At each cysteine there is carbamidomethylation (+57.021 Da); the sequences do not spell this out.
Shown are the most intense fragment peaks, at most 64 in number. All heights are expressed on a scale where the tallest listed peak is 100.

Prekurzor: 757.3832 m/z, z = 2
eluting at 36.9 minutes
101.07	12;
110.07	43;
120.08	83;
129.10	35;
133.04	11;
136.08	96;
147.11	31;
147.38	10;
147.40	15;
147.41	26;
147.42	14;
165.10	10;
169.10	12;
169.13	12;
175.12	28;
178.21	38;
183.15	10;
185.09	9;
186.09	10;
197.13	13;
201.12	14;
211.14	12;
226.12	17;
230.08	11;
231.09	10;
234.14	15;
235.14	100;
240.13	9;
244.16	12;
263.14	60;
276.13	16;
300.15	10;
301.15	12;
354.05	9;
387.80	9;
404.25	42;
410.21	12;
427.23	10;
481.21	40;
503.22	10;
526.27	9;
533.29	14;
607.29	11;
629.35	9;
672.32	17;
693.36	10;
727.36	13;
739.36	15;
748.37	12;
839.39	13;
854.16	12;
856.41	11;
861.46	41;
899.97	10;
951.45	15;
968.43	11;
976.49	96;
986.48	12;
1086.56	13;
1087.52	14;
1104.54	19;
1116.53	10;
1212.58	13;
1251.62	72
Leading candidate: YVFQDSQLEGLSK [high]
Modified residues: none
Calculated monoisotopic mass: 1512.7460 Da
Intensity explained: 57%
Bonds covered: 8 of 12
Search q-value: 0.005
Cleavage: one end was not made by the enzyme
Residues the ladder does not order: Y1-V2, S6-L8, G10-L11
Ions assigned: {"101.07": "imm(Q)", "120.08": "imm(F)", "129.10": "y1-H2O", "136.08": "imm(Y)", "147.11": "y1", "201.12": "internal-LS", "234.14": "y2", "235.14": "a2", "263.14": "b2", "276.13": "internal-FQ", "300.15": "internal-LEG", "404.25": "y4", "410.21": "b3", "533.29": "y5", "629.35": "y6-NH3", "748.37": "p-H2O^2", "861.46": "y8", "976.49": "y9", "1087.52": "y10-NH3", "1104.54": "y10", "1251.62": "y11"}

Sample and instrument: Recorded for this sample: run type: standard; material: synthetic tryptic peptide pool. Acquisition: HCD on Orbitrap Fusion ETD. Material: synthetic peptides.